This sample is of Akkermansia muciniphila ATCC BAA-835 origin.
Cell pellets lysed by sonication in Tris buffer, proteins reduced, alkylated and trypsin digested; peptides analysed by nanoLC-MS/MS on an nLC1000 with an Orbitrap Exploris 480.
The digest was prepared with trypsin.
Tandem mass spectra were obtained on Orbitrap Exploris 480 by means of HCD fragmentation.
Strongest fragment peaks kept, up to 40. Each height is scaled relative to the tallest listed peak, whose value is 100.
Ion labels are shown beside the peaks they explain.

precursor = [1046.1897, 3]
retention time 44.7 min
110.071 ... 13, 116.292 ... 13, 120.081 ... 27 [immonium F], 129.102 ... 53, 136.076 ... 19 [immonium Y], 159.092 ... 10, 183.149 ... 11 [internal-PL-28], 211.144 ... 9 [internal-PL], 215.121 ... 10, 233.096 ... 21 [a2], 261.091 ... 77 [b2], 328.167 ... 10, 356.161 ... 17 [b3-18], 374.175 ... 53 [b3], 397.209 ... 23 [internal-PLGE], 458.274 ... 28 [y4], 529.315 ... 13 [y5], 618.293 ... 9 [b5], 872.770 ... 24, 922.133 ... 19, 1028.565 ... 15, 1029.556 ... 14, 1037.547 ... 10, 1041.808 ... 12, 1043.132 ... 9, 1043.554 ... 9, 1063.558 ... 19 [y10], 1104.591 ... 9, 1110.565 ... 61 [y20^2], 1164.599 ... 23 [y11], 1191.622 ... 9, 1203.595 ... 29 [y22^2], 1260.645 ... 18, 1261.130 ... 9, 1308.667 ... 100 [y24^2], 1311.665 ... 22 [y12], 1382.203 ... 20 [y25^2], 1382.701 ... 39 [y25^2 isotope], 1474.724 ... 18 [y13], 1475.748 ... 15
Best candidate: EMIFPLGEPNTAYAKYFTGNSYLAPVSR
ID confidence: probable
Chemical formula: C145H214N34O42S | Error: +3.1 ppm | Share of listed intensity explained: 69% | Backbone bonds with an ion: 12 of 27 | Source protein: Carboxymuconolactone decarboxylase (Amuc_1806, B2UN13) | Location: 124-151 | Organism: Akkermansia muciniphila | Precursor neutral mass: 3135.547 Da | Order taken from the database: E1-M2, G7-E8, P9-K15, G19-L23, P25-R28